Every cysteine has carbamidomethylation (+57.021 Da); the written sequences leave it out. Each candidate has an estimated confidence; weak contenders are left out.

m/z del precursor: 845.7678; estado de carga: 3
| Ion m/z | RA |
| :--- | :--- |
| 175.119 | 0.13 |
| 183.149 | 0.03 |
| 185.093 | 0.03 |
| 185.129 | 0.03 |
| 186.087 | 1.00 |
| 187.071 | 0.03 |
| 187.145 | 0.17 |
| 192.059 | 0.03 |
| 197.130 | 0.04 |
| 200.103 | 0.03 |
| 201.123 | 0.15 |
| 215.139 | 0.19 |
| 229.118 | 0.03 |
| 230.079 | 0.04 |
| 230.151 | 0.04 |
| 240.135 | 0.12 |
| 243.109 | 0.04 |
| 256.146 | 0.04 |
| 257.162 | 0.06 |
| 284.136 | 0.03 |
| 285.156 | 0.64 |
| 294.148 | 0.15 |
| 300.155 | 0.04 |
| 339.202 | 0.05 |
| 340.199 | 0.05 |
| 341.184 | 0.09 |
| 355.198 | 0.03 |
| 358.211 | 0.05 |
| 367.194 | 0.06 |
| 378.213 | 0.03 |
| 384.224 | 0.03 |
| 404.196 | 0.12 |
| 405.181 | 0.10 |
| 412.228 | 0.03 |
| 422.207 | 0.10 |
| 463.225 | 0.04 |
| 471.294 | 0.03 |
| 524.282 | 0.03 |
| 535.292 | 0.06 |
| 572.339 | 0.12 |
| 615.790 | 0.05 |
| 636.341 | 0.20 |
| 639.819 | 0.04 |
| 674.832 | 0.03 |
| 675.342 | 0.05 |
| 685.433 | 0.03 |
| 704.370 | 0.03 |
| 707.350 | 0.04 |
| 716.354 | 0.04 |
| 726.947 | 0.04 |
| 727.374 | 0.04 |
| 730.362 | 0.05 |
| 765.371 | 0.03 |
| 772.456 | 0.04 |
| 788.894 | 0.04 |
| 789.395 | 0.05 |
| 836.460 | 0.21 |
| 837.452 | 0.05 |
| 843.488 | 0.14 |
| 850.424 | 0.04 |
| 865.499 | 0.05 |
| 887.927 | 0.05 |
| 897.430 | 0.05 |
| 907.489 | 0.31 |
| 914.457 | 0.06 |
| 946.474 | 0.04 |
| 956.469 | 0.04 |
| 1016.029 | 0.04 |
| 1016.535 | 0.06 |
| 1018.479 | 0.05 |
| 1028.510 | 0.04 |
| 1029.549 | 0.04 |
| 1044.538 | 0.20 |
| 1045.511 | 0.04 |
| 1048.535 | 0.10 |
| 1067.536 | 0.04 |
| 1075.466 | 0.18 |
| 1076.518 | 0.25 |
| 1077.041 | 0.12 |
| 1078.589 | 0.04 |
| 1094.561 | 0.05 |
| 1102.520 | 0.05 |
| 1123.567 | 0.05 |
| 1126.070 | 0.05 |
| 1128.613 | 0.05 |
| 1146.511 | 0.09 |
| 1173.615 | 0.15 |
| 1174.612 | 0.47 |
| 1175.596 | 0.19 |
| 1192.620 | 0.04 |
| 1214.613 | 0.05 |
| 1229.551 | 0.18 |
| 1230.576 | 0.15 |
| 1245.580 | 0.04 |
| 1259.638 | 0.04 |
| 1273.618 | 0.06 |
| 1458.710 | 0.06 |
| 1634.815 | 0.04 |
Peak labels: 186.087 = b2 | 285.156 = b3 | 1174.612 = y11-H2O | 907.489 = y8 | 836.460 = y7 | 636.341 = y5 | 1175.596 = y21^2 | 215.139 = int(IT) | 187.145 = int(IT-CO) | 1230.576 = b11 | 201.123 = int(SI) | 294.148 = y2 | 843.488 = y8-CH4SO | 572.339 = y5-CH4SO | 404.196 = y3-H2O | 422.207 = y3 | 405.181 = y3-NH3 | 1458.710 = b13 | 535.292 = y4 | 257.162 = a3 | 367.194 = b4-NH3 | 358.211 = y3-CH4SO | 837.452 = b8 | 1126.070 = y20^2 | 1102.520 = b10 | 197.130 = int(IT-H2O) | 300.155 = int(LDA) | 772.456 = y7-CH4SO | 1192.620 = y11 | 243.109 = int(NQ) | 1067.536 = y19-H2O^2 | 230.151 = y2-CH4SO | 707.350 = b7-NH3 | 384.224 = b4 | 471.294 = y4-CH4SO | 229.118 = int(LD) | 187.071 = int(DA)
Suggested sequence: ANVVGPWIENQLDAVASITIQM[+15.9949]K with a sodium ion in place of a proton (+21.982 Da) (unlocalised) (90%)
Protein match: F-actin cross-linking protein (DPMN_090261, A0A9D4KXE1) | Organism: Dreissena polymorpha | Neutral mass: 2534.282 Da

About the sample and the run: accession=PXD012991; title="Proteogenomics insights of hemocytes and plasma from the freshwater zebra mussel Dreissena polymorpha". The sample material stems from Dreissena polymorpha. Digestion protease: trypsin. The instrument in this experiment was Q Exactive.